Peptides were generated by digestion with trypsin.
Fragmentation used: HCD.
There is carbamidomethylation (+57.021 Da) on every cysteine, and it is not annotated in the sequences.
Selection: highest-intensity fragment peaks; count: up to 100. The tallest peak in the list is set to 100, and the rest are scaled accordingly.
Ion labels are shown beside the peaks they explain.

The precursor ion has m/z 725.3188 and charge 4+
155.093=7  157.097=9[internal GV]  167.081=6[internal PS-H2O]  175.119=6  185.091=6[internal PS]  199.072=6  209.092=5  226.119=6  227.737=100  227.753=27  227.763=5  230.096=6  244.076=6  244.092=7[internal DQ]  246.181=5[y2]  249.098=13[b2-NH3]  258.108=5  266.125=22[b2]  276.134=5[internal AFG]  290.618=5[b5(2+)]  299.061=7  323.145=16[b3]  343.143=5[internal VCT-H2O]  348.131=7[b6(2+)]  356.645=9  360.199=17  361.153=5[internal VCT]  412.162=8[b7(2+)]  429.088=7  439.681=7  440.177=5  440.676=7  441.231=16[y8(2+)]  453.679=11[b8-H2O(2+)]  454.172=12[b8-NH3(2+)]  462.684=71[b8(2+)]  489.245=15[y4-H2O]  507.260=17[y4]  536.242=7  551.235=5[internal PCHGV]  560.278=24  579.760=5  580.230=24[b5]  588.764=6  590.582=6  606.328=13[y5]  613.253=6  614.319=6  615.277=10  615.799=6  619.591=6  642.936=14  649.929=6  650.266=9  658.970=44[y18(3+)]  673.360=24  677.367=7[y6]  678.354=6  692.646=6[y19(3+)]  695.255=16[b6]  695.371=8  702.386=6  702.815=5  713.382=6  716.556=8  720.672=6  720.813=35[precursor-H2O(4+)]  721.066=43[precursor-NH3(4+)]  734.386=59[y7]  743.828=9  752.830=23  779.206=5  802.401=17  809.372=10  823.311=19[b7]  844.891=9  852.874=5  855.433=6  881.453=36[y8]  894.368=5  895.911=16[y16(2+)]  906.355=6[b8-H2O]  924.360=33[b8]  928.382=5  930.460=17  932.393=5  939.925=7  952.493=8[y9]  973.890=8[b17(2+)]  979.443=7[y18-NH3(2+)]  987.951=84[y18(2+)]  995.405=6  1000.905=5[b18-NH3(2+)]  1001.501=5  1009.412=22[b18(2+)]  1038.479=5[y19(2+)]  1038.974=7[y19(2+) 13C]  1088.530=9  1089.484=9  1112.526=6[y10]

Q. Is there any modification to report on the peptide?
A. No, none.

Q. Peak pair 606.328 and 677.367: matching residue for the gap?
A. Observed difference: 71.039. Matching residue: alanine (A). Residue mass: 71.037.

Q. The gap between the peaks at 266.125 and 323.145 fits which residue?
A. For a gap of 57.020, the match is glycine (G), with residue mass 57.021.

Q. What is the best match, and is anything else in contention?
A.
1) HQGPCDQTPSPCHGVQCAFGAVCTVK 99%